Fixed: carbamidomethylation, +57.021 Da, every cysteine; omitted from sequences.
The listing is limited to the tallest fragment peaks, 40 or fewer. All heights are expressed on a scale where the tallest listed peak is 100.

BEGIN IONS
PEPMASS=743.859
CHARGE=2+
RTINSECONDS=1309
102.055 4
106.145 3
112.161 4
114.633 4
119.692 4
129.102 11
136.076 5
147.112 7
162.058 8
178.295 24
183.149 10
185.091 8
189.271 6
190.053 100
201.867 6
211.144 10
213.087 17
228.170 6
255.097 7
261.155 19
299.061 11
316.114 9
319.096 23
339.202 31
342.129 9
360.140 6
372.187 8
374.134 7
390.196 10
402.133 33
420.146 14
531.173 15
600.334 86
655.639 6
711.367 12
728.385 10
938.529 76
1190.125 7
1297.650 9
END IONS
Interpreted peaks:
y1	147.112
y2	261.155
y3	390.196
y5	600.334
y6	728.385
y8	938.529
y11	1297.650
b1	190.053
b2	319.096
b3	420.146
y1-H2O	129.102
y3-H2O	372.187
y6-NH3	711.367
b2-CH4SO	255.097
b3-H2O	402.133
b4-H2O	531.173
a1	162.058
internal-PL-CO	183.149
internal-PL	211.144
internal-PLQ	339.202
internal-ETE-H2O	342.129
internal-ETE	360.140
immonium E	102.055
Peptide call: (+42.01)-M(+15.99)ETEPLQPLENK, 99%
Formula: C63H103N15O24S | Theoretical neutral mass: 1485.7021 Da | Share of listed intensity explained: 80% | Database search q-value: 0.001

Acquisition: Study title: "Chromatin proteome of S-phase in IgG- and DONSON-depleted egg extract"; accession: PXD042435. Derived from Xenopus laevis. The protease here was trypsin. Analysis was carried out on Orbitrap Fusion Lumos.